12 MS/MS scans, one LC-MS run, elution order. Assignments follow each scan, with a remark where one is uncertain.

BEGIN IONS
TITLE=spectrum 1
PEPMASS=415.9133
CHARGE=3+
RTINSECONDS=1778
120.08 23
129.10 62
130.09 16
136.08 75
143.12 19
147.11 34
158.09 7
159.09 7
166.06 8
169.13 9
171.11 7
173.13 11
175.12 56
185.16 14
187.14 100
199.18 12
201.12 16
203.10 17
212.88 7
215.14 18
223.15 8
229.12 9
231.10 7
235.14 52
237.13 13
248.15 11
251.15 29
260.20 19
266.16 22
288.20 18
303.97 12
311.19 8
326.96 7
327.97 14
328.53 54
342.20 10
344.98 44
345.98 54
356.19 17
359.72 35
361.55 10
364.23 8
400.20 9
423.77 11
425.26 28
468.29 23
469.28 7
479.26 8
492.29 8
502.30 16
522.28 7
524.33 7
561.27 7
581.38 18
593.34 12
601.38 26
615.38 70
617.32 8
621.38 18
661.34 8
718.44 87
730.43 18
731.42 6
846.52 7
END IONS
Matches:
* YVHKPPVHIR [0.99]
Explained intensity: 35%
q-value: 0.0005
Neutral mass: 1244.718 Da
Peak labels: 136.08 is Y immonium; 158.09 is y1-NH3; 175.12 is y1; 235.14 is a2; 288.20 is y2; 311.19 is y5++; 328.53 is y8+++; 359.72 is y6++; 361.55 is y9+++; 400.20 is b3; 423.77 is y7++; 425.26 is y3; 492.29 is y8++; 524.33 is y4; 621.38 is y5; 718.44 is y6; 846.52 is y7

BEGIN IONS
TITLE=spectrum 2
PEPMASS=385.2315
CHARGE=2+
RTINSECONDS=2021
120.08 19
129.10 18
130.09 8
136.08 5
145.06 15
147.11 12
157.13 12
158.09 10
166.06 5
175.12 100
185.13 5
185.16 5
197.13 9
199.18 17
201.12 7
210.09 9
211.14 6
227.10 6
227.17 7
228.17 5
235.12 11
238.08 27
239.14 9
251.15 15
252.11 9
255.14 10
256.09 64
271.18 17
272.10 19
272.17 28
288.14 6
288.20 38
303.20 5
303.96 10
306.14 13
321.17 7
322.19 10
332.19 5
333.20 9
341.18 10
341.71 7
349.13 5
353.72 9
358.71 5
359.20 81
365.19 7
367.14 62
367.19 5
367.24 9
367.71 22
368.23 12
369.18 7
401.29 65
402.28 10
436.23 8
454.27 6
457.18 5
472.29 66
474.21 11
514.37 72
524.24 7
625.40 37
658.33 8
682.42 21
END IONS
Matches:
* SGE(-h2o)LLLR [0.90]
Explained intensity: 45%
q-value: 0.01
Neutral mass: 768.448 Da
Peak labels: 145.06 is b2; 158.09 is y1-NH3; 175.12 is y1; 199.18 is internal LL-CO; 227.17 is internal LL; 238.08 is b3-H2O; 256.09 is b3; 271.18 is y2-NH3; 288.20 is y2; 333.20 is y6-NH3++; 341.18 is a4; 341.71 is y6++; 369.18 is b4; 401.29 is y3; 514.37 is y4; 625.40 is y5; 682.42 is y6

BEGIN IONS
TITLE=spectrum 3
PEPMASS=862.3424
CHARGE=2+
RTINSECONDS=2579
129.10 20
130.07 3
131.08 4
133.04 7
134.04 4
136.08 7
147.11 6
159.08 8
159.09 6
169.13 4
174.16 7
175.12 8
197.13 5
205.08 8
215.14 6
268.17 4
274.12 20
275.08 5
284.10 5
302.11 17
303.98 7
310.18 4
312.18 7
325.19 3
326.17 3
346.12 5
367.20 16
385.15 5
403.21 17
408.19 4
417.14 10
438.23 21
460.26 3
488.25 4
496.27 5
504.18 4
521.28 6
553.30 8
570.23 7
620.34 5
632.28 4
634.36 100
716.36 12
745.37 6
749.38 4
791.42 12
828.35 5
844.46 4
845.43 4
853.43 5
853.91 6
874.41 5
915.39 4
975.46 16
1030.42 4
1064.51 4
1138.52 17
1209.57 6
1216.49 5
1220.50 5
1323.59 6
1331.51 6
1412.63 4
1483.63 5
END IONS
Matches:
* DWDSPYSHDLDTSAD [0.90]
Explained intensity: 18%
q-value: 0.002
Neutral mass: 1722.670 Da
Peak labels: 134.04 is y1; 136.08 is Y immonium; 159.09 is W immonium; 205.08 is y2; 274.12 is a2; 284.10 is b2-H2O; 302.11 is b2; 417.14 is b3; 504.18 is b4; 1216.49 is b10; 1220.50 is y11; 1331.51 is b11

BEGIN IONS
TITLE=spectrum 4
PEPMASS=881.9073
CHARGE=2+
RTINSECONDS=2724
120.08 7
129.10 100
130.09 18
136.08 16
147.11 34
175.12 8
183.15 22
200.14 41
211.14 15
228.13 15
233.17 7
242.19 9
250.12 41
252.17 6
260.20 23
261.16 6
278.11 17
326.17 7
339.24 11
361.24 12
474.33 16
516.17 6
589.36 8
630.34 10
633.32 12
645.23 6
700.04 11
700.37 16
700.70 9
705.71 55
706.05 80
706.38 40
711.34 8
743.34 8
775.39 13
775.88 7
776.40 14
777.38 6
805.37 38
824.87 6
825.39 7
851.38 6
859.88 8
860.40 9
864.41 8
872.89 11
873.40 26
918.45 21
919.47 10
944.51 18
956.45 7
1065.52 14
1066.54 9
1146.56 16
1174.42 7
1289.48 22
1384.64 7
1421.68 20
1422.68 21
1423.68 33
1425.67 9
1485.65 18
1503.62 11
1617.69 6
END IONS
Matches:
* NYTDEAIETDDLTIK with a sodium ion in place of a proton (+21.982 Da) (unlocalised) [0.90]
Neutral mass: 1761.800 Da
Peak labels: 129.10 is y1-H2O; 130.09 is y1-NH3; 136.08 is Y immonium; 147.11 is y1; 242.19 is y2-H2O; 250.12 is a2; 260.20 is y2; 278.11 is b2; 361.24 is y3; 474.33 is y4; 589.36 is y5; 743.34 is y13++; 824.87 is y14++; 872.89 is p-H2O++; 873.40 is p-NH3++; 956.45 is y8; 1289.48 is b11; 1384.64 is y12; 1503.62 is b13

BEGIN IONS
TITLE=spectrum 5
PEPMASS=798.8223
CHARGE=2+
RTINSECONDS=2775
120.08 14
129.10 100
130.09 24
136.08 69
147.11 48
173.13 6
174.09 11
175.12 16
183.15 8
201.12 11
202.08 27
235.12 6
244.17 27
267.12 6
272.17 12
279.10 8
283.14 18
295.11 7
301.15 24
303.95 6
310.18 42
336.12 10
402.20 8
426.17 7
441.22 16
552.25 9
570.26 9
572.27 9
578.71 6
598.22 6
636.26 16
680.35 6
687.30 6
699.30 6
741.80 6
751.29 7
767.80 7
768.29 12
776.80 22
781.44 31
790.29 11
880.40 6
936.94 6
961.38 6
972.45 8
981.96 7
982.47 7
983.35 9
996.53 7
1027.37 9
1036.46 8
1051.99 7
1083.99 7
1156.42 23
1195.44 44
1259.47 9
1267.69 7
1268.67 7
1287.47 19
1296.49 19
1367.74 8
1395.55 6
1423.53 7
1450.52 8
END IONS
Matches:
* NSVTPDMMEEMYK and a sodium ion in place of a proton (+21.982 Da), position not fixed by the fragments [0.90]
Neutral mass: 1595.630 Da
Peak labels: 129.10 is y1-H2O; 130.09 is y1-NH3; 136.08 is Y immonium; 147.11 is y1; 173.13 is internal VT-CO; 174.09 is a2; 201.12 is internal VT; 202.08 is b2; 267.12 is internal MY-CO; 283.14 is b3-H2O; 295.11 is internal MY; 301.15 is b3; 310.18 is y2; 336.12 is internal TPD(na); 402.20 is b4; 441.22 is y3; 552.25 is y4-H2O; 570.26 is y4; 598.22 is y9++; 636.26 is b6; 699.30 is y5; 741.80 is y12++; 961.38 is y7; 1027.37 is b9; 1156.42 is b10; 1195.44 is y9; 1259.47 is a11; 1287.47 is b11; 1296.49 is y10; 1395.55 is y11; 1450.52 is b12

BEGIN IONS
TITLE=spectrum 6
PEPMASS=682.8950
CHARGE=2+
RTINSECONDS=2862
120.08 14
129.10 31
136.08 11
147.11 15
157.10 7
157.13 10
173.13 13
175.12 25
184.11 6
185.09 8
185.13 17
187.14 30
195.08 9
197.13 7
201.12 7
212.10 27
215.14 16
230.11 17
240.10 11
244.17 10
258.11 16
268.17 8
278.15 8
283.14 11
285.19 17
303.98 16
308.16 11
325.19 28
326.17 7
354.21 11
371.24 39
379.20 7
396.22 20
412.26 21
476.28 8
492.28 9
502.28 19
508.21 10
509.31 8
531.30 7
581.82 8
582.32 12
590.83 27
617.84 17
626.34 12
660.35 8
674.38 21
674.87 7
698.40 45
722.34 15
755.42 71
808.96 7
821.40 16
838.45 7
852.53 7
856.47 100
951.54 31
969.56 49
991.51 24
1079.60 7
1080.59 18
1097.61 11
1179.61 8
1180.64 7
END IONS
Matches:
* LAT(-h2o)QLTGPVMPVR [0.90]
Explained intensity: 65%
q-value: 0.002
Neutral mass: 1363.775 Da
Peak labels: 157.13 is a2; 175.12 is y1; 184.11 is internal T(-h2o)Q-CO; 185.13 is b2; 187.14 is internal LT-CO; 197.13 is internal PV; 212.10 is internal T(-h2o)Q; 215.14 is internal LT; 268.17 is b3; 283.14 is internal AT(-h2o)Q; 325.19 is internal T(-h2o)QL; 354.21 is y3-NH3; 371.24 is y3; 379.20 is b4-NH3; 396.22 is b4; 476.28 is y9-H2O++; 492.28 is b5-NH3; 502.28 is y4; 509.31 is b5; 581.82 is y11-H2O++; 590.83 is y11++; 617.84 is y12-NH3++; 626.34 is y12++; 674.38 is p-NH3++; 698.40 is y6; 755.42 is y7; 856.47 is y8; 951.54 is y9-H2O; 969.56 is y9; 1079.60 is y10-H2O; 1080.59 is y10-NH3; 1097.61 is y10

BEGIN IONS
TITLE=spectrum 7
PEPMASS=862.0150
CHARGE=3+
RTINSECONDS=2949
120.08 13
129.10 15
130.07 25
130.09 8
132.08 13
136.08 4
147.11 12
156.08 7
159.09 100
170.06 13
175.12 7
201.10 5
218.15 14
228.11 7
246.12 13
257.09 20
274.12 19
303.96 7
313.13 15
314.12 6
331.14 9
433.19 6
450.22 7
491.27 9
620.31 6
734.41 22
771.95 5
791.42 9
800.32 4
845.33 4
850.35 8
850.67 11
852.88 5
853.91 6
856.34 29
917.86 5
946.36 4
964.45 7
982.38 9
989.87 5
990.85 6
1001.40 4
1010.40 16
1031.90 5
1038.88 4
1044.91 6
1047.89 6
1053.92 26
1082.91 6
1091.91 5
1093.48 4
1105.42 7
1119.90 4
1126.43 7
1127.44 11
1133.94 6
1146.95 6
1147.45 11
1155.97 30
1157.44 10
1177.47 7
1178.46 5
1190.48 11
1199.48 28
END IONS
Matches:
* WSGFSGGAIEC(cam)ETAENTEEC(cam)IAK with a calcium ion in place of two protons (+37.947 Da) (unlocalised) [0.90]
Neutral mass: 2583.023 Da
Peak labels: 120.08 is F immonium; 129.10 is y1-H2O; 130.09 is y1-NH3; 147.11 is y1; 159.09 is W immonium; 218.15 is y2; 246.12 is a2; 274.12 is b2; 313.13 is b3-H2O; 331.14 is b3; 491.27 is y4; 620.31 is y5; 856.34 is p-NH3+++; 917.86 is y15++; 964.45 is y8; 1001.40 is y18-H2O++; 1010.40 is y18++; 1044.91 is y19-H2O++; 1053.92 is y19++; 1093.48 is y9; 1127.44 is y20++; 1146.95 is y21-H2O++; 1147.45 is y21-NH3++; 1155.97 is y21++; 1190.48 is y22-H2O++; 1199.48 is y22++

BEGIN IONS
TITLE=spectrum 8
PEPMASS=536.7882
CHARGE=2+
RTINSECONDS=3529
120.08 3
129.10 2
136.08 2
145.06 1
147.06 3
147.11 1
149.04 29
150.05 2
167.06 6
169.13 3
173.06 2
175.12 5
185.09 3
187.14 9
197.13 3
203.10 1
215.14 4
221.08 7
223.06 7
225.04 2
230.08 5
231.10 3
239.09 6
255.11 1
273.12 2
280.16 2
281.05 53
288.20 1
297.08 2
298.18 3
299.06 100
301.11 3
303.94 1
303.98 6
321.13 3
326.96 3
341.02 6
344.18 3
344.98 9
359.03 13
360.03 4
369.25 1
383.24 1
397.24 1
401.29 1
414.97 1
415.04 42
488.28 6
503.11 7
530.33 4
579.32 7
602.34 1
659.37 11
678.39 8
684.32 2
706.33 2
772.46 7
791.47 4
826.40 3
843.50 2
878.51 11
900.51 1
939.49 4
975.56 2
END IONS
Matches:
* N(deam)GGALEELIR [0.90]
Explained intensity: 10%
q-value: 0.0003
Neutral mass: 1071.562 Da
Peak labels: 145.06 is a2; 173.06 is b2; 175.12 is y1; 230.08 is b3; 273.12 is a4; 288.20 is y2; 301.11 is b4; 401.29 is y3; 530.33 is y4; 659.37 is y5; 772.46 is y6; 900.51 is y8

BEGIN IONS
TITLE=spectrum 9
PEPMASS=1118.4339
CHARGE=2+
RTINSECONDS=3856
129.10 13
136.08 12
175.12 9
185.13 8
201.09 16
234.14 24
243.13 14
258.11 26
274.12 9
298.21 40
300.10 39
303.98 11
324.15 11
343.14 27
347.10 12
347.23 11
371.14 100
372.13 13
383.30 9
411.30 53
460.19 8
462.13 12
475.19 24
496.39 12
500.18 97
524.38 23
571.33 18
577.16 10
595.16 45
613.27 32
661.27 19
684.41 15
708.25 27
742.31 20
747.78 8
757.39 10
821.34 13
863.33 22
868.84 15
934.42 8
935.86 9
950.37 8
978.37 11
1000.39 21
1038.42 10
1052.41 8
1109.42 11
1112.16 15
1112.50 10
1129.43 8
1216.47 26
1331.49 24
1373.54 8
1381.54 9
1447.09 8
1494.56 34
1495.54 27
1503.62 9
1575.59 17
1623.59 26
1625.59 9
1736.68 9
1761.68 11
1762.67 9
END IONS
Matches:
* C(pyrocam)VGAELEYDSEHSDWHGFD [0.70]
Neutral mass: 2234.853 Da
Peak labels: 136.08 is Y immonium; 201.09 is internal AE; 243.13 is internal EL; 258.11 is internal GAE; 300.10 is b3; 324.15 is internal WH; 343.14 is a4; 371.14 is b4; 475.19 is y4; 500.18 is b5; 613.27 is b6; 661.27 is y5; 742.31 is b7; 747.78 is y12++; 863.33 is y7; 868.84 is y14++; 978.37 is b17++; 1000.39 is y8; 1109.42 is p-H2O++; 1129.43 is y9; 1216.47 is y10; 1331.49 is y11; 1373.54 is b12; 1494.56 is y12; 1575.59 is b14; 1623.59 is y13; 1736.68 is y14; 1761.68 is b15

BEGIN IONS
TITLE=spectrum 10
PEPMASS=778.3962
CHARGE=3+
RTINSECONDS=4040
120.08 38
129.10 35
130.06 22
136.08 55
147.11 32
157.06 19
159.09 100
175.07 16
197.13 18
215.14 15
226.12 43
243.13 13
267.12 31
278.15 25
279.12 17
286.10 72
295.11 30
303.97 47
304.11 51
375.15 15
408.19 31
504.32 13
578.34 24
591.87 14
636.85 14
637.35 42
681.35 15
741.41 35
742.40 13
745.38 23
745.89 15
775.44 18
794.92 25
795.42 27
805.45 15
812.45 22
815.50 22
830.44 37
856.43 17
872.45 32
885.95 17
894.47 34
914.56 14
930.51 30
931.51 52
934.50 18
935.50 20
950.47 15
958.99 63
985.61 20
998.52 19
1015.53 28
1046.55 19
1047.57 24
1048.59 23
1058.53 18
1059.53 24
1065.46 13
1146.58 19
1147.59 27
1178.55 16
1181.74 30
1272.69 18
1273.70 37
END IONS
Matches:
* SSEIEQAVQSLDRN(deam)GVDLLMK [0.98]
Explained intensity: 34%
Neutral mass: 2332.167 Da
Peak labels: 129.10 is y1-H2O; 147.11 is y1; 157.06 is b2-H2O; 175.07 is b2; 278.15 is y2; 286.10 is b3-H2O; 304.11 is b3; 504.32 is y4; 681.35 is y12++; 775.44 is y7; 794.92 is y14++; 795.42 is y14++ M+1; 830.44 is y15++; 872.45 is y8-H2O; 885.95 is y16-NH3++; 894.47 is y16++; 950.47 is y17-NH3++; 958.99 is y17++; 1015.53 is y18++; 1046.55 is y9

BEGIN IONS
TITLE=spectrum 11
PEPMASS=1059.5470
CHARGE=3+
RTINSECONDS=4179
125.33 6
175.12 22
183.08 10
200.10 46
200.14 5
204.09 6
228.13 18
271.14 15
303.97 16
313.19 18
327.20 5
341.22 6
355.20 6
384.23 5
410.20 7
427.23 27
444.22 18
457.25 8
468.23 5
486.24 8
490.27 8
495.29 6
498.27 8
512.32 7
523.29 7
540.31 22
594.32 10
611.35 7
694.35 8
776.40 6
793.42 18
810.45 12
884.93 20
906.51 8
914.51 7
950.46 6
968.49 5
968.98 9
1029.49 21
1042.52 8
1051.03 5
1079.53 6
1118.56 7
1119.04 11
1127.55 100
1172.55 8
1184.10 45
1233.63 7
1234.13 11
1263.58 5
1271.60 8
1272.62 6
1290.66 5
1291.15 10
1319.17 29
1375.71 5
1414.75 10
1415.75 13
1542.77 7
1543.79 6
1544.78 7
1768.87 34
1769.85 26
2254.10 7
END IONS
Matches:
* VVNQLAAAYEQDLLPGGC(cam)TLRITVEDSDK selected as M+1 [0.30]
* HLLPTSGAAATAAAAAAAAAAVTAASTSYYGRDR [0.15]
The fragments do not clearly separate these candidates.
Neutral mass: 3175.619 Da (M+1 peak)
Peak labels for the leading candidate: 313.19 is b3; 1042.52 is b10-NH3; 1233.63 is b23-H2O++; 1234.13 is b23-NH3++

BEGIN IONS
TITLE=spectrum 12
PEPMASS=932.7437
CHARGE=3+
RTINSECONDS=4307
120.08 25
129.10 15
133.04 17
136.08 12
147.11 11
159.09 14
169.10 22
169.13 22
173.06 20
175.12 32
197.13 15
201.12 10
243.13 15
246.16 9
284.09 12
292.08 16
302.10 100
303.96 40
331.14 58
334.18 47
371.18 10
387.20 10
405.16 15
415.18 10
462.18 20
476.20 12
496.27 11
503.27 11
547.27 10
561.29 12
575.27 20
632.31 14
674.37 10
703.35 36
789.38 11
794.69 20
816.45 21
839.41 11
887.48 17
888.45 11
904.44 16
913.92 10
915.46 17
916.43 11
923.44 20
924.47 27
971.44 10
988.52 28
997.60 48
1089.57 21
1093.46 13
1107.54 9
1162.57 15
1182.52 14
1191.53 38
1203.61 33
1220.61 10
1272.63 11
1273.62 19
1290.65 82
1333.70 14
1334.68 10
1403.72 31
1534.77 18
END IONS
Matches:
* DGELPVEDDIDLSDVELDDLGKDEL + a calcium ion in place of two protons (+37.947 Da) (site open) [0.40]
Neutral mass: 2795.209 Da
Peak labels: 173.06 is b2; 243.13 is y2-H2O; 284.09 is b3-H2O; 302.10 is b3; 415.18 is b4; 561.29 is y5; 674.37 is y6; 904.44 is y8; 913.92 is y16++; 971.44 is y17++; 1093.46 is y19++; 1182.52 is y21-H2O++; 1191.53 is y21++

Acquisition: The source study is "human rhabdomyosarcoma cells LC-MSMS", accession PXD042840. Sample source (organism): Homo sapiens. Cells lysed in 8 M urea, reduced, alkylated with iodoacetamide, trypsin digested, C18 desalted; nanoLC on C18 column, Q Exactive HF-X, positive DDA top 40 HCD, m/z 350-1500, label-free. The sample: strain: RD cell line; EV-A71 strain H; material: cells; medium: DMEM with 2% FBS; treatment: EV-A71 infection + Pien Tze Huang; dose: 20 µg/mL Pien Tze Huang; MOI 0.01; time: 24 h. The protein sample was treated with trypsin for digestion. The experiment used HCD for fragmentation.